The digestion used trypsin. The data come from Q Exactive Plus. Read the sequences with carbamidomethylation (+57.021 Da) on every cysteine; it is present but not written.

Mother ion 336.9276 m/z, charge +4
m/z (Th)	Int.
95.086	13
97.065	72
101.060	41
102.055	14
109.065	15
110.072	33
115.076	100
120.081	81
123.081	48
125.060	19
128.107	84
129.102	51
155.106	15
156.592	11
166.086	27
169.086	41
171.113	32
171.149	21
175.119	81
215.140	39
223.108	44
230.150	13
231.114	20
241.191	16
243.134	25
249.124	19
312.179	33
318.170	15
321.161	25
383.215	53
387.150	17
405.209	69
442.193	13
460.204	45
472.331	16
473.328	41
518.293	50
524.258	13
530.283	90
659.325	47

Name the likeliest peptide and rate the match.
TKDDIIEFAHR [high, 99%]

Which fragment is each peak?
102.055 is Imm-E, 110.072 is Imm-H, 120.081 is Imm-F, 156.592 is y2++, 175.119 is y1, 230.150 is b2, 312.179 is y2, 321.161 is y5-H2O++, 383.215 is y3, 442.193 is b4-H2O, 460.204 is b4, 530.283 is y4, 659.325 is y5

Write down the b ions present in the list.
b2 and b4.

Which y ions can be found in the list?
y1, y2, y3, y4 and y5.

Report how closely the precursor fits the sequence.
The computed m/z is 336.9281; the error is therefore -1.5 ppm.